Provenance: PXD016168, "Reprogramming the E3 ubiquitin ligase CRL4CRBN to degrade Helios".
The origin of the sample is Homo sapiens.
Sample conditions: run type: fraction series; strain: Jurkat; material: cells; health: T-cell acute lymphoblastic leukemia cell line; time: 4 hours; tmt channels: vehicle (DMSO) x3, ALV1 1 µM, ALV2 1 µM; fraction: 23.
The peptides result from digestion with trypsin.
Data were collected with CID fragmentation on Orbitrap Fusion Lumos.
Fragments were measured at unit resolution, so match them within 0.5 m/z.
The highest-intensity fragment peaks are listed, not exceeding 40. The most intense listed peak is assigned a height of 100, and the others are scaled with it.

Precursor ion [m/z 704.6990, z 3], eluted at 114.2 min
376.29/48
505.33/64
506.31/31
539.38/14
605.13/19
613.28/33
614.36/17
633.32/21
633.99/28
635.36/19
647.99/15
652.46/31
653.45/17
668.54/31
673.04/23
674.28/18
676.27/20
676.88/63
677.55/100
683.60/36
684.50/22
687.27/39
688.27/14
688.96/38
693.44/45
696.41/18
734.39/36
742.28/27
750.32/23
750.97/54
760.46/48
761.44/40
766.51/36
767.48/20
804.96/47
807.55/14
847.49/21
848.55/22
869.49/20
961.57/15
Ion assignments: y(1) +K[TMT6plex] = 376.29 | y(2) +E = 505.33 | y(3) +F = 652.46 | y(4) +N = 766.51 | y(9)^2 = 605.13 | y(10)^2 +G = 633.32 | y(11)^2 +S = 676.88 | y(12)^2 +F = 750.32 | b(5) = 613.28 | b(6) +F = 760.46 | b(7) +S = 847.49 | b(9) +GG = 961.57 | y(3)-17 = 635.36 | b(5) isotope = 614.36 | y(3) isotope = 653.45 | y(4) isotope = 767.48
Proposed peptides:
1. LEQELFSGGNTGINFEK[TMT6plex], almost certain
Mods: a TMT 6/10/11-plex tag on K17; Formula: C91[13C]4H147N22[15N]O31; Error: +0.7 ppm; Explained intensity: 40%; Backbone bonds with an ion: 9 of 16; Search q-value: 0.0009; Neutral mass: 2111.075 Da